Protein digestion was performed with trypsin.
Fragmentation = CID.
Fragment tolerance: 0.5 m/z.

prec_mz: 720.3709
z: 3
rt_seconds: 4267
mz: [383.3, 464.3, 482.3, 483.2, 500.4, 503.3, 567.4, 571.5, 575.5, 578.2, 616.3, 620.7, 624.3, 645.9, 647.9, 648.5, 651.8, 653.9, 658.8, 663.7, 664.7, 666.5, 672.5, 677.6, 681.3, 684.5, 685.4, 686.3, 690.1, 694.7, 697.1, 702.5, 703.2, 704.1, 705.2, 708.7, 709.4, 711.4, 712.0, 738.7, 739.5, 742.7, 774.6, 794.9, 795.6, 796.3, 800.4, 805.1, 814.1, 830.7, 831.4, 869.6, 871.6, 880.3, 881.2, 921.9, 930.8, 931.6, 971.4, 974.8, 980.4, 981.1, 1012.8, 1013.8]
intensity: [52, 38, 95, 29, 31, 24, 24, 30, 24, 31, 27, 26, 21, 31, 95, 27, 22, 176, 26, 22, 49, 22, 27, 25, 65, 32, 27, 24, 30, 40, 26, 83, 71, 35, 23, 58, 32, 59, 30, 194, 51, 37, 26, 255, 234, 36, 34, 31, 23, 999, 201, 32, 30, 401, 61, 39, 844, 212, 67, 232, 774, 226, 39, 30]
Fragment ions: y6 702.5, y13^2 738.7, y14^2 794.9, y15^2 830.7, y16^2 880.3, y17^2 930.8, y18^2 980.4, y18^3 653.9, b5 500.4, b6 571.5, b7 684.5, b5-H2O 482.3, b5-H2O M+1 483.2
Interpretation: SLVTVALDENNSITHDFVGK [good]
Modifications: none
Chemical formula: C94H151N25O33
Intensity explained: 59%
Bond coverage: 7 of 19
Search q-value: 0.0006
Taxon: Butyrivibrio fibrisolvens
Precursor neutral mass: 2158.091 Da
Order not shown by the fragments: S1-L2, D8-T14, H15-K20